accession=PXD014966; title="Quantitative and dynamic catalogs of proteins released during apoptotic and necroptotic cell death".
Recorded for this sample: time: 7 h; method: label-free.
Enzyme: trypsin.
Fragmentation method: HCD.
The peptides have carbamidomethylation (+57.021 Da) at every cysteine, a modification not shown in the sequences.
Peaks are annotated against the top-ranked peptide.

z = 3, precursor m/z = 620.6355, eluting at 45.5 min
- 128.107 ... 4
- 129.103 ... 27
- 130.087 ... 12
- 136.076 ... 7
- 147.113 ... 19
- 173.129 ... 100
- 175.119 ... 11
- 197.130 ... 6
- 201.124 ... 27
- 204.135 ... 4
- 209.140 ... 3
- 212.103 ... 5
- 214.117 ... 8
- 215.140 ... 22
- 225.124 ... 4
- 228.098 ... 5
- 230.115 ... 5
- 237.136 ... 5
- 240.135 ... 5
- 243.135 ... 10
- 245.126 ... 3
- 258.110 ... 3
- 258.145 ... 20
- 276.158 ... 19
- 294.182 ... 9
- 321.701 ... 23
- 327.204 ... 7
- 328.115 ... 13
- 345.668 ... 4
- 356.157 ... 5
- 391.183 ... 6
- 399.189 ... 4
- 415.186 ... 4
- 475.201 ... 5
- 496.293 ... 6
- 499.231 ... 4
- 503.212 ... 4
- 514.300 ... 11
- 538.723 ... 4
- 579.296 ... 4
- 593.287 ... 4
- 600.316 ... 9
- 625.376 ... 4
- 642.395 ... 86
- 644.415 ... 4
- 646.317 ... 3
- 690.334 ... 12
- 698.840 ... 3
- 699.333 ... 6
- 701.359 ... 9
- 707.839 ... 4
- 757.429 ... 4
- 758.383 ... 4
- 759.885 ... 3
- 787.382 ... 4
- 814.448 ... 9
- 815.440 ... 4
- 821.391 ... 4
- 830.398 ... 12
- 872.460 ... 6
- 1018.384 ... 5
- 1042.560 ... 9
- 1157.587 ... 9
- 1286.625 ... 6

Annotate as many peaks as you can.
147.113 y1
276.158 y2
642.395 y5
321.701 y5^2
757.429 y6
872.460 y7
1042.560 y9
1157.587 y10
579.296 y10^2
1286.625 y11
707.839 y12^2
758.383 y13^2
830.398 y15^2
201.124 b2
129.103 y1-H2O
130.087 y1-NH3
258.145 y2-H2O
625.376 y5-NH3
698.840 y12-H2O^2
699.333 y12-NH3^2
821.391 y15-H2O^2
173.129 a2
212.103 internal-TQ-H2O
215.140 internal-LE-CO
225.124 internal-LE-H2O
230.115 internal-TQ
243.135 internal-LE
258.110 internal-QE
328.115 internal-DDP
415.186 internal-EDGL
496.293 internal-PRLE

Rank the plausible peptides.
SLSGTQEDGLDDPRLEK
Assignment confidence: 99%